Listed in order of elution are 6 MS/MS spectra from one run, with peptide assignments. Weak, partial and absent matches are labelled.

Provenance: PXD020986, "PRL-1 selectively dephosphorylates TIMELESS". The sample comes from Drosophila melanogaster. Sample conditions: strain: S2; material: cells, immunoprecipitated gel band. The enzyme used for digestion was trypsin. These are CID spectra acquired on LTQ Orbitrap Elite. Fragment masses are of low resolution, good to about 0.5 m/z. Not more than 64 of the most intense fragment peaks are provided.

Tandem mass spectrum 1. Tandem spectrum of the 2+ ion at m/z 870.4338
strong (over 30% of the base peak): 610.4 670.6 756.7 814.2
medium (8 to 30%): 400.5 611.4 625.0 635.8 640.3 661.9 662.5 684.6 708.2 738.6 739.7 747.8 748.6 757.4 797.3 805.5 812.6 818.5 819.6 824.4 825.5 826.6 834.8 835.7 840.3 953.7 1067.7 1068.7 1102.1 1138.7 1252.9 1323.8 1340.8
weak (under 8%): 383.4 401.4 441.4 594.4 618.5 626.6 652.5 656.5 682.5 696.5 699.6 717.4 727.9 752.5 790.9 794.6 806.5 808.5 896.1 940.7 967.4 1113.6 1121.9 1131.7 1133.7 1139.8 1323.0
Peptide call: LN[Deamidated]GDSNANTNKPLPQR
How sure: high
Monoisotopic mass: 1738.8598 Da | Precursor error: -3.9 ppm | Matched intensity: 53%
Peaks accounted for:
  400.5 y3
  610.4 y5
  611.4 y5 iso1
  656.5 b7-NH3
  670.6 y12++
  738.6 y6
  756.7 y14++
  814.2 y15++
  953.7 y8
  1067.7 y9
  1068.7 y9 iso1
  1113.6 b11-NH3
  1121.9 y10-NH3
  1138.7 y10
  1139.8 y10 iso1
  1252.9 y11
  1323.8 b13-NH3
  1340.8 b13

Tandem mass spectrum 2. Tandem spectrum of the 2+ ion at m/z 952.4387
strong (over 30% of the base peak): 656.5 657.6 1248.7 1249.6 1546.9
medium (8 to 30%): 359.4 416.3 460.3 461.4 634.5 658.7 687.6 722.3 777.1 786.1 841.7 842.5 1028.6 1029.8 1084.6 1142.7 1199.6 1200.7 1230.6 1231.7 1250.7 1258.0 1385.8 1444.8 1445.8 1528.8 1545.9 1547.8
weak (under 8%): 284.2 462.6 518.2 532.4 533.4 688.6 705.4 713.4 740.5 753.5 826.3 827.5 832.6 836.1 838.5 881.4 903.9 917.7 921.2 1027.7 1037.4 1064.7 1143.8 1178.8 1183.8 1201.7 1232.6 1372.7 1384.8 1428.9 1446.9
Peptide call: [Carbamidomethyl]-AYVEGGAGDGENAPVTPSR
How sure: very low
Other contenders: AYVE[Carbamidomethyl]GGAGDGENAPVTPSR (very low)
Positional isomers that this scan does not fully resolve.
Peaks accounted for, taking the likeliest candidate:
  359.4 y3
  460.3 y4
  634.5 b6
  656.5 y6
  657.6 y6 iso1
  687.6 b7-H2O
  688.6 b7-H2O iso1
  705.4 b7
  841.7 y8
  1027.7 y10
  1142.7 y11
  1143.8 y11 iso1
  1199.6 y12
  1200.7 y12 iso1
  1230.6 b13-H2O
  1248.7 b13
  1249.6 b13 iso1
  1384.8 y15
  1444.8 b15
  1528.8 b16-NH3
  1545.9 b16

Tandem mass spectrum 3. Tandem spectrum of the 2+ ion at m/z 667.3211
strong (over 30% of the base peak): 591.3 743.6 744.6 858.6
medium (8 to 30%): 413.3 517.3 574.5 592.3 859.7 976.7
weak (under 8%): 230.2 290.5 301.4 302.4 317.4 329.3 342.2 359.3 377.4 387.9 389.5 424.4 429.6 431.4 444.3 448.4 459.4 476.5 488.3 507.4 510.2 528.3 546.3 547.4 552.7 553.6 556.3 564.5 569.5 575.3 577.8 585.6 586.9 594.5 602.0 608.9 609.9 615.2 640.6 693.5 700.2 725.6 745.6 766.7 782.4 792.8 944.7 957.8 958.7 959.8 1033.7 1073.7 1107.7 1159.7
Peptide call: FN[Deamidated]NVDPGTVVDR
How sure: medium
Other contenders: FNN[Deamidated]VDPGTVVDR (very low)
Positional isomers that this scan does not fully resolve.
Peaks accounted for, taking the likeliest candidate:
  290.5 y2
  359.3 b3-H2O
  377.4 b3
  389.5 y3
  448.4 a4
  459.4 b4-NH3
  476.5 b4
  488.3 y4
  574.5 b5-NH3
  591.3 b5
  592.3 b5 iso1
  725.6 y7-H2O
  743.6 y7
  744.6 y7 iso1
  858.6 y8
  859.7 y8 iso1
  957.8 y9
  958.7 y9 iso1
  1159.7 b11

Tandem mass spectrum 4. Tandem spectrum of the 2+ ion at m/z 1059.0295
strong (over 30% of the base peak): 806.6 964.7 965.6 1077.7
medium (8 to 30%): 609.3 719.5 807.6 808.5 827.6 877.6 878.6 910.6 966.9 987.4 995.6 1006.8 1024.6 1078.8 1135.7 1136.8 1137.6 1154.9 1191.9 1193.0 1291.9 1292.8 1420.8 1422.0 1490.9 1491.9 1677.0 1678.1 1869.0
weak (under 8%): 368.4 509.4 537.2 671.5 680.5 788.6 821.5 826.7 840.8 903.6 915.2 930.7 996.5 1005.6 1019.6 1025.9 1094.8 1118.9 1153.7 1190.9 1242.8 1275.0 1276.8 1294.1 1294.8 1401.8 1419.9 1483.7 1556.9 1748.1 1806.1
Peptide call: GAGQGAGQAQTLISASTSLE[Carbamidomethyl]GR
How sure: very low
Peaks accounted for:
  609.3 b8-H2O
  680.5 b9-H2O
  719.5 y6
  788.6 y7-H2O
  806.6 y7
  807.6 y7 iso1
  826.7 b10
  877.6 y8
  910.6 b11-NH3
  964.7 y9
  965.6 y9 iso1
  966.9 y19++
  1077.7 y10
  1078.8 y10 iso1
  1135.7 b13-H2O
  1136.8 b13-NH3
  1153.7 b13
  1190.9 y11
  1291.9 y12
  1294.8 b15-NH3
  1401.8 y13-H2O
  1419.9 y13
  1490.9 y14
  1869.0 b20-NH3

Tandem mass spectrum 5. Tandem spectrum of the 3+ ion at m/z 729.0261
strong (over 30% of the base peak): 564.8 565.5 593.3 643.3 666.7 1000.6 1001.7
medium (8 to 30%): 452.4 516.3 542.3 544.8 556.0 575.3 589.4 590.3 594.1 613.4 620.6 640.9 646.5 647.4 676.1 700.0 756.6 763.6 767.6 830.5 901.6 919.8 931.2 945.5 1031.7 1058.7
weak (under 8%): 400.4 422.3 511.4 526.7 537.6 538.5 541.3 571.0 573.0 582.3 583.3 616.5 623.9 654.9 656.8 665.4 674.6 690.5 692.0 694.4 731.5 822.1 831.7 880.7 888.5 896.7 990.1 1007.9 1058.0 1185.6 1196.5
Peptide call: GLPGEGYNIVGPP[Oxidation]GSQGPP[Oxidation]GFR
How sure: very low
Peaks accounted for:
  511.4 b6
  516.3 y10++
  556.0 y11-H2O++
  564.8 y11++
  589.4 y5
  590.3 y5 iso1
  593.3 y12++
  643.3 y13++
  646.5 y6
  647.4 y6 iso1
  756.6 y15++
  901.6 b9
  931.2 y18++
  1000.6 b10
  1001.7 b10 iso1
  1031.7 y10
  1185.6 y12

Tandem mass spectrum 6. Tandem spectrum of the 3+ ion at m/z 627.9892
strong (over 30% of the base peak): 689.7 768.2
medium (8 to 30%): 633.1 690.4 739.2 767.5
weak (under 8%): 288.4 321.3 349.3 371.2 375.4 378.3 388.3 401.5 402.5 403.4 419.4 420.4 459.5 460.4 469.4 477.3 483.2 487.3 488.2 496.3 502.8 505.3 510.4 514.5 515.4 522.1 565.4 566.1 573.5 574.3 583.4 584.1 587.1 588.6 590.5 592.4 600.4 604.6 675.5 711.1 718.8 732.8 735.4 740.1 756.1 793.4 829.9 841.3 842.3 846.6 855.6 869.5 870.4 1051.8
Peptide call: SGGFGVIGRPVSYE[Carbamidomethyl]PFR
How sure: medium
Peaks accounted for:
  321.3 a4
  349.3 b4
  388.3 b5-H2O
  477.3 a6
  505.3 b6
  514.5 b11++
  600.4 b7-H2O
  633.1 y10++
  689.7 y11++
  739.2 y12++
  767.5 y13++
  841.3 y14++
  855.6 y6
  1051.8 y8